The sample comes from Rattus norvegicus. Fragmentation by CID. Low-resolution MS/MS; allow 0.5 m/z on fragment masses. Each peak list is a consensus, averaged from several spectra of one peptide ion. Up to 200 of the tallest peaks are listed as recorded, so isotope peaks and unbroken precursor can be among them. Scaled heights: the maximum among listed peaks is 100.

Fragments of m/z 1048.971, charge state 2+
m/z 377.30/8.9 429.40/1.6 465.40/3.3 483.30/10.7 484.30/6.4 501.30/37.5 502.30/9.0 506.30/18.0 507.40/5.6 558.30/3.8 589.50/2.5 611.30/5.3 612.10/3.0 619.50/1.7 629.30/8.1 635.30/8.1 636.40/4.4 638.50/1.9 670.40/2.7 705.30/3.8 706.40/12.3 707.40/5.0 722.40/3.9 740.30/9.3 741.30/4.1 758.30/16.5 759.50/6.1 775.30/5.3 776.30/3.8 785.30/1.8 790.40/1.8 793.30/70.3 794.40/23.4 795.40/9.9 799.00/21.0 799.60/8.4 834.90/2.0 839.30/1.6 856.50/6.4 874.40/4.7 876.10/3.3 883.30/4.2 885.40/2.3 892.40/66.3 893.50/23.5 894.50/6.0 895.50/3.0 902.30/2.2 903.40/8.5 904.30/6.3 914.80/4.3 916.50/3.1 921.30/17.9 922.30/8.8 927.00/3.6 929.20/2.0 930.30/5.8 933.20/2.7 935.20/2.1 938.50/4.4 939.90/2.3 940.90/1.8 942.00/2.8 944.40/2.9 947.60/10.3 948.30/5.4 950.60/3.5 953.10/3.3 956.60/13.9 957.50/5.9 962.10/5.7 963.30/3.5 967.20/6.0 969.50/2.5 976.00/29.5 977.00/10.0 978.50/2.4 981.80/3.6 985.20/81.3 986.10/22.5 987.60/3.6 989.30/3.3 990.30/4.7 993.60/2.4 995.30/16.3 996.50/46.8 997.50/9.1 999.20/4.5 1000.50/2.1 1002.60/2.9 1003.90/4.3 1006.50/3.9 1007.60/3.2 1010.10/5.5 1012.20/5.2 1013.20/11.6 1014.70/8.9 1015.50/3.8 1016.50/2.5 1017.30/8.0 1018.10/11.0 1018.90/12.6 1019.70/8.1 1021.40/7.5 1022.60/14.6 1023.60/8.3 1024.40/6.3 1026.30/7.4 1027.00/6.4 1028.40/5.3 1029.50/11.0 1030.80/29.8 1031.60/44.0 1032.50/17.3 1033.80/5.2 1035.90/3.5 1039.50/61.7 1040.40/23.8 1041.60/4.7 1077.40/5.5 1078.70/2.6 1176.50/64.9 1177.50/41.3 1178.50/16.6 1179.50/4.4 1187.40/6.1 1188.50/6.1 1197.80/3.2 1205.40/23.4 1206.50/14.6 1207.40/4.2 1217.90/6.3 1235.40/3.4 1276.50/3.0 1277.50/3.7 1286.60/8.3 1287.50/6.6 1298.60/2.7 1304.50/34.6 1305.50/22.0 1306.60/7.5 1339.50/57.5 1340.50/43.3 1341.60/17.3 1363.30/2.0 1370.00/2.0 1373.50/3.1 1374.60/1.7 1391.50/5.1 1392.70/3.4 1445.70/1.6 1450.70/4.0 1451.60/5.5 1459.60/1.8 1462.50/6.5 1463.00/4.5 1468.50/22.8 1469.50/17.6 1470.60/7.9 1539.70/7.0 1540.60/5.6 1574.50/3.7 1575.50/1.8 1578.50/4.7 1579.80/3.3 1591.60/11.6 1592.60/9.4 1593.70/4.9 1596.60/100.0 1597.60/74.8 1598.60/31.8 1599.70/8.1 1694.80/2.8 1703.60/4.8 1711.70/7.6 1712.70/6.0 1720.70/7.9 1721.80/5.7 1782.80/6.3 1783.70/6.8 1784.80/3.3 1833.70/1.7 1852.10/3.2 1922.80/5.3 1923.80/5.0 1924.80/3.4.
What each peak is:
377.30: y3
506.30: y4
635.30: y5
706.40: y6
793.30: y7
892.40: y8
1039.50: y9
1176.50: y10
1339.50: y11
1468.50: y12
1539.70: y13
1596.60: y14
799.00: y14++
1711.70: y15
1782.80: y16
956.60: y17++
985.20: y18++
501.30: b5
558.30: b6
629.30: b7
758.30: b8
921.30: b9
1205.40: b11
1304.50: b12
1391.50: b13
1462.50: b14
1591.60: b15
1720.70: b16
1922.80: b18
775.30: y7-H2O
874.40: y8-H2O
1021.40: y9-H2O
1451.60: y12-NH3
976.00: y18-H2O++
483.30: b5-H2O
611.30: b7-H2O
740.30: b8-H2O
903.40: b9-H2O
1187.40: b11-H2O
1286.60: b12-H2O
1373.50: b13-H2O
1703.60: b16-NH3
1833.70: b17-H2O
1276.50: a12
502.30: b5 isotope
507.40: y4 isotope
636.40: y5 isotope
707.40: y6 isotope
794.40: y7 isotope
893.50: y8 isotope
922.30: b9 isotope
1177.50: y10 isotope
1206.50: b11 isotope
1305.50: b12 isotope
1340.50: y11 isotope
1392.70: b13 isotope
1469.50: y12 isotope
1540.60: y13 isotope
1592.60: b15 isotope
1597.60: y14 isotope
1712.70: y15 isotope
1721.80: b16 isotope
1783.70: y16 isotope
1923.80: b18 isotope
Rank 1: KGEADGAEYHFVSAEEMAR, near certain, 99%
Mods: none; Elemental formula: C89H133N25O32S; Calculated mass: 2095.9269 Da; Matched intensity: 62%; Bond coverage: 17 of 18